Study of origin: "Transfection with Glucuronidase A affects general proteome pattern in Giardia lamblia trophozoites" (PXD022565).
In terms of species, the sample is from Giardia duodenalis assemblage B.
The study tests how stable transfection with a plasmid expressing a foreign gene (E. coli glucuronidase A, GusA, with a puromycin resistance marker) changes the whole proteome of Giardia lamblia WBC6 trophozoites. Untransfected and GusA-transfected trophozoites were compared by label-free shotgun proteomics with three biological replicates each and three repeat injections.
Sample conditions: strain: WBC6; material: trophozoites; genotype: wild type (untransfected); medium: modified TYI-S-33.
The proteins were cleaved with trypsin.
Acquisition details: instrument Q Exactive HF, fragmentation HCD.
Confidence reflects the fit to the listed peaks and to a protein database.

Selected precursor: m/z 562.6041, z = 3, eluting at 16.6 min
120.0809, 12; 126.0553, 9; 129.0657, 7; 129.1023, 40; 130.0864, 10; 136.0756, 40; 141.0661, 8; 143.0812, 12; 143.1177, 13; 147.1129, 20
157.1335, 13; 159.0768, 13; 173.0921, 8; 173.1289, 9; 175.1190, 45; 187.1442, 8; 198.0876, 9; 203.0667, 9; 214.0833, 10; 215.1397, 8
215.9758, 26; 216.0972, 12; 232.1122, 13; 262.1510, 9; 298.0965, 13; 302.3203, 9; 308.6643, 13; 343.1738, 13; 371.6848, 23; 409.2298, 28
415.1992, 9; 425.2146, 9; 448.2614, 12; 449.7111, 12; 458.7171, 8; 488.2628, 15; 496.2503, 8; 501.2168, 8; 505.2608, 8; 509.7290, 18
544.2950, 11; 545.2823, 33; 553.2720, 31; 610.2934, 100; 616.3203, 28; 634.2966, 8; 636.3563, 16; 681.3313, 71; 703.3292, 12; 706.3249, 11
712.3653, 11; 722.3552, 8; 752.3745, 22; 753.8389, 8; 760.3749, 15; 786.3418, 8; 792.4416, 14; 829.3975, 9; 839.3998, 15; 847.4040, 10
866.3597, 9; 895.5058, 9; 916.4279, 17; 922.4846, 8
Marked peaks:
mz,ion
175.1190,y1
425.2146,y3
496.2503,y4
553.2720,y5
610.2934,y6
681.3313,y7
752.3745,y8
839.3998,y9
488.2628,b5
545.2823,b6
616.3203,b7
308.6643,b7^2+
760.3749,b9
847.4040,b10
343.1738,b8-H2O^2+
371.6848,b9-H2O^2+
829.3975,b10-H2O
415.1992,b10-H2O^2+
916.4279,b11-H2O
458.7171,b11-H2O^2+
129.0657,internal GA
141.0661,internal AS-H2O
143.0812,internal AA
159.0768,internal AS
198.0876,internal GAS-H2O
216.0972,internal GAS
136.0756,imm Y
Best match: HGPPVGASGSSAAGGASYR [confident]
Formula: C70H108N24O25
Monoisotopic mass: 1684.7917 Da
Precursor mass error: -0.8 ppm
Explained intensity: 57%
Backbone bonds with an ion: 12 of 18
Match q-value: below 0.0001
Residues the ladder does not order: H1-V5, S8-G9, S17-Y18